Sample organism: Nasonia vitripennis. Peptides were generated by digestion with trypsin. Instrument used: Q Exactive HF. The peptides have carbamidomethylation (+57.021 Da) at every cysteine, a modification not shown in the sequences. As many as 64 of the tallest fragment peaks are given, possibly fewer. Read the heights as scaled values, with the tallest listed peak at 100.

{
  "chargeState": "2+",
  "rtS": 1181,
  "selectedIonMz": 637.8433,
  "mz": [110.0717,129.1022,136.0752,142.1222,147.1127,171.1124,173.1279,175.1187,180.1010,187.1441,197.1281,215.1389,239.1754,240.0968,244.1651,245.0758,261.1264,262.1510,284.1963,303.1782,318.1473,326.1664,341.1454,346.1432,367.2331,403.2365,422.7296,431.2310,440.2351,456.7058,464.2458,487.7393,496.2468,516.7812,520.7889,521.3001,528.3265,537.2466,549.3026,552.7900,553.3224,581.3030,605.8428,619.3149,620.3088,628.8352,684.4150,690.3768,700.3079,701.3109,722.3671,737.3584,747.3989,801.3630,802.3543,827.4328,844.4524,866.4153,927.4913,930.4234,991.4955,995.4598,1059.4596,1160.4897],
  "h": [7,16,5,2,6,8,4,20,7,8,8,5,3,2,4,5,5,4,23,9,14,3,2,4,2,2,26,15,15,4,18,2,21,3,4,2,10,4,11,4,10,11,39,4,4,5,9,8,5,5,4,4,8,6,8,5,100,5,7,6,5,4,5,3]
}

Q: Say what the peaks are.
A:
y7	844.4524
precursor-CH4SO^2	605.8428
y7^2	422.7296
b3	284.1963
y8^2	496.2468
y1	175.1187
y8-CH4SO^2	464.2458
b4	431.2310
y3	440.2351
int(GIM(ox))	318.1473
y10-CH4SO^2	549.3026
y10^2	581.3030
y4	553.3224
y2	303.1782
b2	171.1124
y5	690.3768
y6	747.3989
imm H	110.0717
y8-CH4SO	927.4913
y8	991.4955
int(IM(ox))	261.1264
precursor-H2O^2	628.8352
y7-NH3	827.4328
y9^2	552.7900
y9-CH4SO^2	520.7889
b7	722.3671
a4	403.2365
y8-NH3^2	487.7393
b4-CH4SO	367.2331

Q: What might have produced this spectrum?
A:
* IGIM(ox)PGHIHQR, very high, 99%

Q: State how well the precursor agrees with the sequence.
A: Since the calculated m/z is 637.8430, the error works out to +0.5 ppm.

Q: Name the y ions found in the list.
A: y1, y2, y3, y4, y5, y6, y7, y8, y9 and y10.